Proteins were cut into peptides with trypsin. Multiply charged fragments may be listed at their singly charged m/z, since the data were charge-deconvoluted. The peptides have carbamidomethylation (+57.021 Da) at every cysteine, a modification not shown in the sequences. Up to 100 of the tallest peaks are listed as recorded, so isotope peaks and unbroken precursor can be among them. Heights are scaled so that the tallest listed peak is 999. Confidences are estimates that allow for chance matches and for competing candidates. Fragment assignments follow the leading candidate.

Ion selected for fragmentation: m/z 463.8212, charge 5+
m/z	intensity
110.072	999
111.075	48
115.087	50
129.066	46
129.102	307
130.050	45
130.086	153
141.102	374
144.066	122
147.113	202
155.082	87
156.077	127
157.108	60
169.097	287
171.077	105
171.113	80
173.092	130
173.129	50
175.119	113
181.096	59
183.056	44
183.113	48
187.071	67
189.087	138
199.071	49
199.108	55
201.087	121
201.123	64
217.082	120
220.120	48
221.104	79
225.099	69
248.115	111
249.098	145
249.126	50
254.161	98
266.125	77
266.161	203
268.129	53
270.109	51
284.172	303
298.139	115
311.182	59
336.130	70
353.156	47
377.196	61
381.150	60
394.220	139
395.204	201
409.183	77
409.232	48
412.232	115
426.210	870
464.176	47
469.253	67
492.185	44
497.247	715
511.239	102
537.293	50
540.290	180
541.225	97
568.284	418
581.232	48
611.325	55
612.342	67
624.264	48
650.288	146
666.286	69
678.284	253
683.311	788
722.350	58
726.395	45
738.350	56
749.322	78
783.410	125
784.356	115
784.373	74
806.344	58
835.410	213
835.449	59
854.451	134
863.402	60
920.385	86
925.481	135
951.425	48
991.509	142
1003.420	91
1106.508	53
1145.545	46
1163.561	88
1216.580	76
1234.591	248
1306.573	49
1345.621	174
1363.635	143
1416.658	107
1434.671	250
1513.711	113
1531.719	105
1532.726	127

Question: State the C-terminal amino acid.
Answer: Lysine (K).

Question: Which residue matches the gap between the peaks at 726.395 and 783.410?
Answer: The gap equals 57.015 and corresponds to glycine (G), which has a residue mass of 57.021.

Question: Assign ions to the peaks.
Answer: y1 (147.11) | y2 (284.17) | y3 (412.23) | y5 (612.34) | y6 (726.40) | y7 (783.41) | y8 (854.45) | y9 (991.51) | y11 (1163.56) | y12 (1234.59) | y13 (1363.64) | y14 (1434.67) | y15 (1531.72) | b2 (254.16) | b3 (311.18) | b4 (426.21) | b5 (497.25) | b5(2+) (249.13) | b6 (568.28) | b7 (683.31) | b8 (784.36) | y1-H2O (129.10) | y1-NH3 (130.09) | y2-H2O (266.16) | y3-H2O (394.22) | y3-NH3 (395.20) | y11-H2O (1145.55) | y12-H2O (1216.58) | y13-H2O (1345.62) | y14-H2O (1416.66) | y15-H2O (1513.71) | b4-NH3 (409.18) | b7-NH3 (666.29) | b9-H2O (863.40) | b14-H2O (1306.57) | a5 (469.25) | a6 (540.29) | int AG (129.07) | int PA-CO (141.10) | int PG (155.08) | int PA (169.10) | int TP-CO (171.11) | int AE-CO (173.09) | int TV-CO (173.13) | int TP-H2O (181.10) | int TV-H2O (183.11) | int DA (187.07) | int DT-CO (189.09) | int DT-H2O (199.07) | int TP (199.11) | int AE (201.09) | int TV (201.12) | int DT (217.08) | int QH (266.13) | int PGD (270.11) | int PAE (298.14) | int AGDH (381.15) | int PAEAGD (541.23) | imm H (110.07) | imm H M+1 (111.08) | y15 M+1 (1532.73)

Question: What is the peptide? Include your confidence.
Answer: RPGDAADTPAEAGDHAGNTVQHK
Confidence: 99%